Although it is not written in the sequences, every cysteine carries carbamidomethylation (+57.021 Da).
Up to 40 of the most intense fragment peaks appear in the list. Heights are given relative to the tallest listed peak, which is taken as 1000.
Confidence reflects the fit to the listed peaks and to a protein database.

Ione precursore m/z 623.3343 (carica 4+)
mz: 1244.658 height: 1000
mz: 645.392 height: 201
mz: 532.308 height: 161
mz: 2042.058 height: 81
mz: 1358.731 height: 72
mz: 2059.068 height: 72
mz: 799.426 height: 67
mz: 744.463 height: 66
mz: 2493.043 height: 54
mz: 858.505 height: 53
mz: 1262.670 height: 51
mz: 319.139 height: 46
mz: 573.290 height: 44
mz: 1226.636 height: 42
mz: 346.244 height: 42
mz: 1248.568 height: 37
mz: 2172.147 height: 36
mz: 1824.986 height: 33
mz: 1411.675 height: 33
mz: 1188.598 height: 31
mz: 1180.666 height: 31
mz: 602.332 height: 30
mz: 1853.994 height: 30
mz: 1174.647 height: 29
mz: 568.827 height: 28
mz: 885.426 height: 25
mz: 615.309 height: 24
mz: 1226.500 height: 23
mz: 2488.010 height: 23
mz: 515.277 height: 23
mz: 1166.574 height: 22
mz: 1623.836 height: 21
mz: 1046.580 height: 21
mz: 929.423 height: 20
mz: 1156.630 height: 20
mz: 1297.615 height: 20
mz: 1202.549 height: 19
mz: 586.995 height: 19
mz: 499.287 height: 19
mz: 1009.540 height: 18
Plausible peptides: not identified

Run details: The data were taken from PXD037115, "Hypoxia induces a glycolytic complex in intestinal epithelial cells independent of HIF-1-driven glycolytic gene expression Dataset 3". The sample is from Homo sapiens. The study asks how hypoxia promotes glycolysis beyond HIF-1-driven transcription of glycolytic enzymes. Rate-limiting glycolytic enzymes were immunoprecipitated from Caco-2 intestinal epithelial cells kept in normoxia or hypoxia (1% O2), and their interactomes were analysed by mass spectrometry. Experimental condition: strain: Caco-2; material: cells. The enzyme used for digestion was trypsin. Spectra from Q Exactive. The software merged each recognised isotope cluster into one peak at charge 1.